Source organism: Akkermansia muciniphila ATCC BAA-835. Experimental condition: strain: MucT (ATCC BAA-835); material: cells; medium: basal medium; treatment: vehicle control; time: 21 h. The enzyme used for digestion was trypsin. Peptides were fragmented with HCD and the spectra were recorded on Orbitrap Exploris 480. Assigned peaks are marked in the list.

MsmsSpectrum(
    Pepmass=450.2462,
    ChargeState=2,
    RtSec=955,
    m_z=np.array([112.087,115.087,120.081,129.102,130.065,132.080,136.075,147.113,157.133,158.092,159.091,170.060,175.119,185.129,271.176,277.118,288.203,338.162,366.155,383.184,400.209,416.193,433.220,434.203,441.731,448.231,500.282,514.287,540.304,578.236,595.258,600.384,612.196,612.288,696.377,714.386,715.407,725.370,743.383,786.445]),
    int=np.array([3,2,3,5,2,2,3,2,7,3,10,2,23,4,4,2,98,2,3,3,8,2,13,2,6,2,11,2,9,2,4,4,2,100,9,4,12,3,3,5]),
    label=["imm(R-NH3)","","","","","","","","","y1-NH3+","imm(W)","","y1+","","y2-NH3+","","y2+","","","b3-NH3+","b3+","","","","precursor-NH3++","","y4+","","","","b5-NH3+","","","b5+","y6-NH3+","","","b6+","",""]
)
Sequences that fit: {"WGRPDLR": "moderate"}